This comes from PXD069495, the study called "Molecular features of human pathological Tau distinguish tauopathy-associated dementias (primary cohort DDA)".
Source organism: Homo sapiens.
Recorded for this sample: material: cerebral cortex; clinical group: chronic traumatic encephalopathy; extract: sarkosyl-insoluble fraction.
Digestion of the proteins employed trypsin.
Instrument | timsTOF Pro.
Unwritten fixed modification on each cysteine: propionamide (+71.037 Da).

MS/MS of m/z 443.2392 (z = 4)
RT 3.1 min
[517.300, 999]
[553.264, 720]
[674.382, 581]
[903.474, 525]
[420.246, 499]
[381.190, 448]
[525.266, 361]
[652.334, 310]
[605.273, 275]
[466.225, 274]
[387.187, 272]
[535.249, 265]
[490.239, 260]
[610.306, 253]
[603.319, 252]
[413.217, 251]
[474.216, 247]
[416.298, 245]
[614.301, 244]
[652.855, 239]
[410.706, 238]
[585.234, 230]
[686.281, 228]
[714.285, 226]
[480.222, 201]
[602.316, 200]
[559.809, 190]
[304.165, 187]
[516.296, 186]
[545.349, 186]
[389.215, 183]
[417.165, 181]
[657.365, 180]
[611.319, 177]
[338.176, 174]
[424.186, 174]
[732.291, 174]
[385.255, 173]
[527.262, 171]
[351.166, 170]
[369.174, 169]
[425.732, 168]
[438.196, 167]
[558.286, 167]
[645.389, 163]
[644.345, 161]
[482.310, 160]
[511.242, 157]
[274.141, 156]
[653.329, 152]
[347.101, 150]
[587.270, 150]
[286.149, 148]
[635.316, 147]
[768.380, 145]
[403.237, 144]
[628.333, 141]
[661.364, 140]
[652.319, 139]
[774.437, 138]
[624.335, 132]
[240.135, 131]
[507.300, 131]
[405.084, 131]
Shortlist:
  (-18.01)-EEKPSVSKEEKPSVSK	moderate, 65%
Ions assigned: 517.300 is y5+; 553.264 is b5+; 903.474 is y8+; 420.246 is y4+; 525.266 is a5+; 652.334 is b6+; 466.225 is b4+; 387.187 is internal KEE; 535.249 is b5-H2O+; 490.239 is b9-NH3++; 474.216 is internal SKEE; 652.855 is y12++; 559.809 is y10++; 516.296 is y9++; 351.166 is b3-H2O+; 369.174 is b3+; 645.389 is y6+; 644.345 is y12-NH3++; 274.141 is internal SVS; 635.316 is b6-NH3+; 628.333 is internal PSVSKE; 774.437 is y7+; 624.335 is a6+